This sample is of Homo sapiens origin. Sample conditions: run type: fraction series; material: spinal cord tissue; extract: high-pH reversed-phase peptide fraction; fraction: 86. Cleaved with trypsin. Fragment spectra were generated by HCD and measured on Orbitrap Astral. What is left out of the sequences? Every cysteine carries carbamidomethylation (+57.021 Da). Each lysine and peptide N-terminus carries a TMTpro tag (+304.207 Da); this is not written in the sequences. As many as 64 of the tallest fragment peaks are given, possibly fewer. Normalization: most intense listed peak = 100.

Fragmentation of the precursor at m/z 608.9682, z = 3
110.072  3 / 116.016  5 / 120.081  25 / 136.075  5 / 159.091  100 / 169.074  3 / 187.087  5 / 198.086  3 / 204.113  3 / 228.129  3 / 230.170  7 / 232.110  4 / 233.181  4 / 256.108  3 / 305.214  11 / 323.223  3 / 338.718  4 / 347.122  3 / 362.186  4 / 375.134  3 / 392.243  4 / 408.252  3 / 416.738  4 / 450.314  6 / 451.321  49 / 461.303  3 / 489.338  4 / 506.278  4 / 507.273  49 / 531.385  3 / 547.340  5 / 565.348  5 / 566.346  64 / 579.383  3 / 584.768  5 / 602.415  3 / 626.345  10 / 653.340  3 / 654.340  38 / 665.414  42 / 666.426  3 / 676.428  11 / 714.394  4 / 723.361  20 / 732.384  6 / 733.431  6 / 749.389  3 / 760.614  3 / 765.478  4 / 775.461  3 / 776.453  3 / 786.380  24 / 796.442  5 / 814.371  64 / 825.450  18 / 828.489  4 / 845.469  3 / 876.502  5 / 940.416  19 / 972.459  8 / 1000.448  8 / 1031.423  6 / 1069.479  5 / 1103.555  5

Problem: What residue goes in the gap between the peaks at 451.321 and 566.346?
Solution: The two peaks differ by 115.025; this matches aspartate (D), residue mass 115.027.

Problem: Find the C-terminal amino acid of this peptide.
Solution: Lysine (K).

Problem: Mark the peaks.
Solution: y1 at 451.32, y2 at 566.35, y3 at 665.41, y4 at 825.45, b1 at 392.24, b2 at 507.27, b3 at 654.34, b4 at 814.37, b5 at 1000.45, a3 at 626.35, a4 at 786.38, a5 at 972.46, internal CVD at 375.13, F immonium at 120.08, W immonium at 159.09, cleaved tag at 305.21

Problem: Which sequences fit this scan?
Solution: SDFCWCVDK (prob. 99%)

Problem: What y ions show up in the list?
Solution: y1, y2, y3 and y4.

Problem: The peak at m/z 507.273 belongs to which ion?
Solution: The ion observed at m/z 507.273 is b2. It represents the first 2 residues (SD), charge 1+.

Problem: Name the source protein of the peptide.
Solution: Nidogen-2 (NID2, Q14112), residues 1058 to 1066.